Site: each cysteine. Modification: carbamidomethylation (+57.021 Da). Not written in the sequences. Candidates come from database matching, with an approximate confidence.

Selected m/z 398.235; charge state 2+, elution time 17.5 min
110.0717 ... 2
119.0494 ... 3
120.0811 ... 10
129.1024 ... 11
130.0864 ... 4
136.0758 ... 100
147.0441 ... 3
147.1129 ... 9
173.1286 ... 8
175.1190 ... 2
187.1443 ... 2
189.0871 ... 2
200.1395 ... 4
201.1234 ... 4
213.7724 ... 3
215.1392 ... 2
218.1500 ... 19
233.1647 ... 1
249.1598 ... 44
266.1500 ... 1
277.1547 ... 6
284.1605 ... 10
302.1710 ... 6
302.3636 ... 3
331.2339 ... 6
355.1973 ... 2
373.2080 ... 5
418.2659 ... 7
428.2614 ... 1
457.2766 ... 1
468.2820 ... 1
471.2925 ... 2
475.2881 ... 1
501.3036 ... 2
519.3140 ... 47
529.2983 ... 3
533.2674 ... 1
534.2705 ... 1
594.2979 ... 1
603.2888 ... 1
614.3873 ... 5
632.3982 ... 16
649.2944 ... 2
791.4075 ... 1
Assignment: YLTSIAK [confident, 99%]
Modified residues: none; Molecular formula: C37H62N8O11; Calculated mass: 794.4538 Da; Cleavages seen: 6 of 6; Protein's organism: Legionella pneumophila; Precursor neutral mass: 794.455 Da; Residues the ladder does not order: none
Annotated peaks: 129.10 is y1-H2O, 130.09 is y1-NH3, 136.08 is imm Y, 147.11 is y1, 187.14 is internal-LT-CO, 189.09 is internal-TS, 200.14 is y2-H2O, 201.12 is y2-NH3, 215.14 is internal-LT, 218.15 is y2, 249.16 is a2, 277.15 is b2, 284.16 is internal-LTS-H2O, 302.17 is internal-LTS, 331.23 is y3, 373.21 is internal-TSIA, 418.27 is y4, 501.30 is y5-H2O, 519.31 is y5, 614.39 is y6-H2O, 632.40 is y6

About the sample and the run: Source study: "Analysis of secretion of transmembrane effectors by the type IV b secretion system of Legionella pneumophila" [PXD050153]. Sample organism: Legionella pneumophila. The protease used was trypsin. Spectra were recorded on Q Exactive using HCD fragmentation.